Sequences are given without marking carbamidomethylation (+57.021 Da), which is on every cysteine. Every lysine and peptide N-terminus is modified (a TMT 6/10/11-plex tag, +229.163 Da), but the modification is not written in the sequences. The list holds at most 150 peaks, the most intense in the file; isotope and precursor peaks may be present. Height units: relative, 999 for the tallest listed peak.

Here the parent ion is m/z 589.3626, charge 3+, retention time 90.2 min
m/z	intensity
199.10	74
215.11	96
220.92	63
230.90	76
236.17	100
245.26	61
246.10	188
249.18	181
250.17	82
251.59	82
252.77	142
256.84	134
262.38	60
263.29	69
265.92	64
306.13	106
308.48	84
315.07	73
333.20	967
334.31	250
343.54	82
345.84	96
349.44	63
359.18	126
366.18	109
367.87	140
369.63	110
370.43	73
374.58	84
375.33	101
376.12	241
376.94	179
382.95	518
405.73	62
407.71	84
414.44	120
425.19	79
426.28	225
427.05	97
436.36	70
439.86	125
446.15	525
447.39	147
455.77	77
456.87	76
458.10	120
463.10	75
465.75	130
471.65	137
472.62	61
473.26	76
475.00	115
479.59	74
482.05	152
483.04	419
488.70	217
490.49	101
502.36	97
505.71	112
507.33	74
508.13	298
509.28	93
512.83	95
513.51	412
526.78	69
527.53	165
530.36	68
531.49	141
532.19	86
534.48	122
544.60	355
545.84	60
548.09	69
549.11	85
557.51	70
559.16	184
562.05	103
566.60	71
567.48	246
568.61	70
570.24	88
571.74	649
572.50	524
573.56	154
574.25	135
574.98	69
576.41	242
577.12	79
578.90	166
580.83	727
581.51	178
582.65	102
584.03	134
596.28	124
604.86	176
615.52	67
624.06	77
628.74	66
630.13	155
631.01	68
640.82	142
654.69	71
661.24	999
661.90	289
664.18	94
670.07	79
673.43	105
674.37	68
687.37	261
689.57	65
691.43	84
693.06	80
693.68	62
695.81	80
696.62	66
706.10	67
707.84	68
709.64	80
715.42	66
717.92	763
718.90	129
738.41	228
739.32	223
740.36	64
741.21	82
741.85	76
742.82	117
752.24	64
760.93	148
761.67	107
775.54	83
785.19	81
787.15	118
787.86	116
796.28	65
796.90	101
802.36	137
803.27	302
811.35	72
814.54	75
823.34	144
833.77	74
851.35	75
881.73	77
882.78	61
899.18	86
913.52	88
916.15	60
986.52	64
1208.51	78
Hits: {"GLLPQILENLLSAR": "fairly high"}
Modifications: only the fixed ones | Elemental formula: C77[13C]4H141N20[15N]O22 | Calculated monoisotopic mass: 1765.0665 Da | Error: -0.3 ppm | Intensity explained: 24% | Bonds covered: 9 of 13 | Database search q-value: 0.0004 | Protein: DNA polymerase delta catalytic subunit (POLD1, P28340) | Organism: Homo sapiens | Precursor neutral mass: 1765.066 Da
Peak annotations: 246.10 is y2+ | 333.20 is y3+ | 446.15 is y4+ | 483.04 is b7++ | 513.51 is b3+ | 559.16 is y5+ | 578.90 is y10++ | 661.24 is b10++ | 673.43 is y6+ | 717.92 is b11++ | 738.41 is b5+ | 760.93 is b12++ | 802.36 is y7+

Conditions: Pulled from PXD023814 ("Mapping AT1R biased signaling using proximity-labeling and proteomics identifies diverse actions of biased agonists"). The sample was prepared from Homo sapiens. The proteins had been digested by trypsin. Tandem mass spectra were obtained by CID. The fragment scans are low resolution (about ±0.5 m/z).